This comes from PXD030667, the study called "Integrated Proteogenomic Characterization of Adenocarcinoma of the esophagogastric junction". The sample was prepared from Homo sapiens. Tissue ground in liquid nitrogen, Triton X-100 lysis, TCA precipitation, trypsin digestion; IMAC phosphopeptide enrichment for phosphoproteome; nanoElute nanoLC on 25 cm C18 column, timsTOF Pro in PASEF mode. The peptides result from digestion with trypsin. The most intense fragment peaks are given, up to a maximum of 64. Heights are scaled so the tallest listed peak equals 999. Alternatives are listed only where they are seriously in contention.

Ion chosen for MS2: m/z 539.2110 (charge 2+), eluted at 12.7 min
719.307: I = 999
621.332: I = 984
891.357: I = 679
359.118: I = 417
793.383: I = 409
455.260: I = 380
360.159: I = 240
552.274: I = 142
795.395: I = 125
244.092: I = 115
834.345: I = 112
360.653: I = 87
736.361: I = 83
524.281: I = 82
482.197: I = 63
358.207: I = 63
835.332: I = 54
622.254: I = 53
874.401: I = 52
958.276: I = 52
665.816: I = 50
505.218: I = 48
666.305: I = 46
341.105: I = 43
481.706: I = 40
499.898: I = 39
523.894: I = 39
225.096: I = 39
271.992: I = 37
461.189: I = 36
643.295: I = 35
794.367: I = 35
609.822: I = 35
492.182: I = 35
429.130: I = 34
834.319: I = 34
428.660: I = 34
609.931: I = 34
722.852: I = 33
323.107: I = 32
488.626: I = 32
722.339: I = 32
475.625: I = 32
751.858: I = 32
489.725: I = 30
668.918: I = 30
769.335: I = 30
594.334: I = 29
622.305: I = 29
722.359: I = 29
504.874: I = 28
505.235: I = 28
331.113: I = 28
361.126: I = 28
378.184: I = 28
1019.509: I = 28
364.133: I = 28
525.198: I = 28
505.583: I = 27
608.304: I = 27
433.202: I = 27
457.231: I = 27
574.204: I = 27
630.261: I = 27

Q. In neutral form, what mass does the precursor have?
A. Taking the proton mass 1.00728 off the m/z and then multiplying by 2 gives 1076.407 Da.

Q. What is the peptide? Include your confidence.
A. DAGDPS[Phospho]PPNK - 99%

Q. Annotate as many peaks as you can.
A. b3 244.09, b4-H2O 341.11, y3 358.21, b4 359.12, y6++ 360.16, y4 455.26, y9++ 481.71, y5-H3PO4 524.28, b6-H3PO4 525.20, y6-H3PO4 621.33, y5 622.25, y6 719.31, y7-H3PO4 736.36, y8-H3PO4 793.38, y7 834.35, y8 891.36

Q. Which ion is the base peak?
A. m/z 719.307 is y6: the last 6 residues (PSPPNK), charge 1+.

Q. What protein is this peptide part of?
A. WW domain-containing adapter protein with coiled-coil (WAC, Q9BTA9), residues 48 to 57.

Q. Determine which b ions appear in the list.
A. b3 and b4.